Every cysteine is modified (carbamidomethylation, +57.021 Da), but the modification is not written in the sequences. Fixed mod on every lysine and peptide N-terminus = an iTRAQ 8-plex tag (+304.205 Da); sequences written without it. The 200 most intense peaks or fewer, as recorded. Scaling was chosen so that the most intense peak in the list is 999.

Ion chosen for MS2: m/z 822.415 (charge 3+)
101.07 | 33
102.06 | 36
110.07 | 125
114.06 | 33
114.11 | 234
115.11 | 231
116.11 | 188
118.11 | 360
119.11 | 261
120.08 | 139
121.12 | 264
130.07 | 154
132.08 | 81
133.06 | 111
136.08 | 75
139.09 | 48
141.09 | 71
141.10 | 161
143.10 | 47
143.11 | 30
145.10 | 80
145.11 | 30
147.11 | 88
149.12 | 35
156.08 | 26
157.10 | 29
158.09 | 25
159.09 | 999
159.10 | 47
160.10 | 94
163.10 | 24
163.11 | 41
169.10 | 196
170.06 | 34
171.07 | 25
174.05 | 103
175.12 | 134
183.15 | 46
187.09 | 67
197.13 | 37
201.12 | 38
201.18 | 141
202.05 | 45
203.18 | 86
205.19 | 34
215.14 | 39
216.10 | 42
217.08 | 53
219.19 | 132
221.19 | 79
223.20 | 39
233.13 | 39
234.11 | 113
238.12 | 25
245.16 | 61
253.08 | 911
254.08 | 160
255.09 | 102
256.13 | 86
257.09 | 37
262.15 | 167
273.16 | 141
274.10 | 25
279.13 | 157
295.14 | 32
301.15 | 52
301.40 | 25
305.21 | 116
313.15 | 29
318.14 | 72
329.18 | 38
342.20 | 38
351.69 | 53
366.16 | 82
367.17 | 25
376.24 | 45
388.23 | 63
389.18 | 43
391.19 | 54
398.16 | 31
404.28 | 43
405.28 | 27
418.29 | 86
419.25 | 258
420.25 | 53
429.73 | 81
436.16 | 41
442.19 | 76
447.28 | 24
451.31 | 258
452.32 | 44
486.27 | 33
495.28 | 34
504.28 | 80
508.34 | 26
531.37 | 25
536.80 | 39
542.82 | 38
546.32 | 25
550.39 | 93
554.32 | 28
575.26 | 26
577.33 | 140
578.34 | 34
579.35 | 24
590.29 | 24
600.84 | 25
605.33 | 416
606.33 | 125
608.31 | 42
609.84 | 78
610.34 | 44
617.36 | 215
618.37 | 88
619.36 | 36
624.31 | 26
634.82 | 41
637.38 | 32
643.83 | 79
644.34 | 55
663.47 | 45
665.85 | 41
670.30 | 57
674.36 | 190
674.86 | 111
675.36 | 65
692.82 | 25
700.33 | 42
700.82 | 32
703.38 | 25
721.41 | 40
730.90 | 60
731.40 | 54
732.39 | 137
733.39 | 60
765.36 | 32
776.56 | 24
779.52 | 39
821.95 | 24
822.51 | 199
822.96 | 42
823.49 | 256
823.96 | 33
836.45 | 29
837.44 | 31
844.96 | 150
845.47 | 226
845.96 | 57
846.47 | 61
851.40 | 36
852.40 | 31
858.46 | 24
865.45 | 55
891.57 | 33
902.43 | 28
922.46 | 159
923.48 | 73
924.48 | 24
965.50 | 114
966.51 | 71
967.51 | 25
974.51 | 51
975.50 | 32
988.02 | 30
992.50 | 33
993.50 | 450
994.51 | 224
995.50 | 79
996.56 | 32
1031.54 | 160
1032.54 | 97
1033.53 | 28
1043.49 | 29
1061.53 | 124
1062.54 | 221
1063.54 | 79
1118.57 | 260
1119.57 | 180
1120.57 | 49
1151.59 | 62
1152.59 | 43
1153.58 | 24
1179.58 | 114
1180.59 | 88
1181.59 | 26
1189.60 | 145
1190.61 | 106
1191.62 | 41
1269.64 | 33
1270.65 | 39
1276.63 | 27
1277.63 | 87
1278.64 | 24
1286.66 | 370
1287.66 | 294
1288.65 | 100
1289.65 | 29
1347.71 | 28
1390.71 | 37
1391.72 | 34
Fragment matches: {"159.09": "imm W", "993.50": "b6", "605.33": "b2", "1286.66": "y12", "118.11": "reporter ion", "1287.66": "y12 13C", "121.12": "reporter ion", "119.11": "reporter ion", "1118.57": "y10", "419.25": "b1", "114.11": "reporter ion", "115.11": "reporter ion", "845.47": "y7", "994.51": "b6 13C", "617.36": "y5", "169.10": "int PA", "116.11": "reporter ion", "1119.57": "y10 13C", "262.15": "y2", "141.10": "int PA-28", "1031.54": "y9", "922.46": "b5", "1189.60": "y11", "577.33": "a2", "732.39": "y6", "175.12": "y1", "606.33": "b2 13C", "1179.58": "b7", "1190.61": "y11 13C", "1288.65": "y12 13C2", "1032.54": "y9 13C", "160.10": "imm W 13C", "618.37": "y5 13C", "1180.59": "b7 13C", "256.13": "int PAS", "504.28": "y4", "995.50": "b6 13C2", "643.83": "y12^2", "442.19": "int PASGE", "136.08": "imm Y", "318.14": "int PYG", "1151.59": "a7", "846.47": "y7 13C", "733.39": "y6 13C", "865.45": "b4", "644.34": "y12^2 13C", "391.19": "y3", "217.08": "int ES", "420.25": "b1 13C", "974.51": "y8", "1120.57": "y10 13C2", "389.18": "int PYGA", "1152.59": "a7 13C", "216.10": "int ASG", "634.82": "y12-18^2", "1191.62": "y11 13C2", "1270.65": "y12-17 13C", "342.20": "int IDI", "619.36": "y5 13C2", "102.06": "imm E", "578.34": "a2 13C", "1269.64": "y12-17", "486.27": "y4-18", "313.15": "int PASG", "1276.63": "b8", "575.26": "int PYGAW", "1181.59": "b7 13C2", "158.09": "y1-17", "274.10": "int SGE", "238.12": "int PAS-18"}
Best candidate: NWPYGAWPASGEIDILESR
ID confidence: very strong, 99%
PTMs: only the fixed ones
Intensity explained: 52%
Bonds covered: 17 of 18
Neutral mass: 2464.223 Da
Stretches of unproven order: P3-Y4

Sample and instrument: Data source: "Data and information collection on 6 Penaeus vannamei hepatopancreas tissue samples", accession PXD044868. The sample under study is from Penaeus vannamei. Cleaved with trypsin. Acquired on Q Exactive HF.